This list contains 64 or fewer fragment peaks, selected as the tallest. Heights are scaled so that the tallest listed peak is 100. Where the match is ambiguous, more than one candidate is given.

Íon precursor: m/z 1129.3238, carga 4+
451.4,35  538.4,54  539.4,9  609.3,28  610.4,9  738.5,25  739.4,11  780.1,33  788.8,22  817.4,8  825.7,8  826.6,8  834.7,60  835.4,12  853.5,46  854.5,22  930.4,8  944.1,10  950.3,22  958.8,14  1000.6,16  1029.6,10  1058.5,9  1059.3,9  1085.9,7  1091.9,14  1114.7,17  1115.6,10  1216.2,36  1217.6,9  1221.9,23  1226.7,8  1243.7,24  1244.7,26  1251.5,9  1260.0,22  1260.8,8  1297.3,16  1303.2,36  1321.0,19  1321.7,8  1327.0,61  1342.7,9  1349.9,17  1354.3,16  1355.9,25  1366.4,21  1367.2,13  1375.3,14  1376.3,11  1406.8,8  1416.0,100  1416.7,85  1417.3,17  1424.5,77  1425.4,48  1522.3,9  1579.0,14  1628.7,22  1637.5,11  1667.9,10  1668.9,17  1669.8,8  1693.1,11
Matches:
1. QVLDSK(tmtpro)APK(tmtpro)PEDIDEEDDDVPDLVENFDEASK(tmtpro) (good)
Chemical formula: C177[13C]21H312N40[15N]6O72
Monoisotopic mass: 4513.2693 Da
Protein match: Transcription factor BTF3 homolog 4 (BTF3L4, Q96K17)
Position in protein: 123-154
Observed mass: 4513.266 Da
Fragment ions:
1424.5,b(20)^2
834.7,y(12)^2
538.4,y(2)
853.5,y(5)
451.4,y(1)
609.3,y(3)
738.5,y(4)
1243.7,y(8)
854.5,y(5) M+1
1260.0,b(17)^2 or b(28)^3
788.8,b(9)^2
1114.7,y(7)
1000.6,y(6)
835.4,y(5)-18
739.4,y(4) M+1
1029.6,b(7)-17
1115.6,y(7) M+1
1667.9,y(12)
539.4,y(2) M+1
1058.5,b(23)^3
610.4,y(3) M+1
1342.7,y(9)
1226.7,y(8)-17

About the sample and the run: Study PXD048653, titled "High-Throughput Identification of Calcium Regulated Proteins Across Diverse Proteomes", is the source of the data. Sample organism: Homo sapiens. The sample was digested using trypsin. The instrument was Orbitrap Eclipse, and the fragmentation method was CID. The fragment scans are low resolution (about ±0.5 m/z).